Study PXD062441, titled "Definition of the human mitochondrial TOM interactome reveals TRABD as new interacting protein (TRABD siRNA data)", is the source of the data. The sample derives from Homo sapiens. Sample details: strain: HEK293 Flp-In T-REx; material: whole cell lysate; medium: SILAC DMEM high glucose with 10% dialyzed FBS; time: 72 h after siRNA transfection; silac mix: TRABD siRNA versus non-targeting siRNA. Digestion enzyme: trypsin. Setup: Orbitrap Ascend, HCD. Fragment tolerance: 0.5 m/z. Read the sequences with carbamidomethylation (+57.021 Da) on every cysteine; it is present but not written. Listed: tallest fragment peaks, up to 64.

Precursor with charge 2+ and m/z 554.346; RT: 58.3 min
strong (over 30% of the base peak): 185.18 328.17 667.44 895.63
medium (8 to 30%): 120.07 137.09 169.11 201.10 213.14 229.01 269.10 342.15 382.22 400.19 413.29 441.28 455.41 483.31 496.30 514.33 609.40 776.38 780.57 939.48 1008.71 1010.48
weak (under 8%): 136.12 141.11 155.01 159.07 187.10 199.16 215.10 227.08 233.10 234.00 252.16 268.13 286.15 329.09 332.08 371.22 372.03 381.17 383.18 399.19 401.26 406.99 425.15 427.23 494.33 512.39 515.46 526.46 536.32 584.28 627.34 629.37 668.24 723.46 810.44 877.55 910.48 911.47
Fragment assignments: 137.09 -> y1-H2O, 155.01 -> y1, 185.18 -> a2, 213.14 -> b2, 252.16 -> y2-NH3, 269.10 -> y2, 328.17 -> b3, 382.22 -> y3, 383.18 -> y3 M+1, 413.29 -> a4, 441.28 -> b4, 483.31 -> y4, 667.44 -> y6, 668.24 -> y6 M+1, 780.57 -> y7, 877.55 -> y8-H2O, 895.63 -> y8, 1008.71 -> y9
Ranked matches:
1. VLDIIATINK(+8.01): firm
Modifications: a heavy SILAC label on K10
Calculated mass: 1106.6791 Da
Share of listed intensity explained: 58%
Backbone bonds with an ion: 8 of 9
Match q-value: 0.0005
Neutral mass: 1106.677 Da
Stretches of unproven order: I5-A6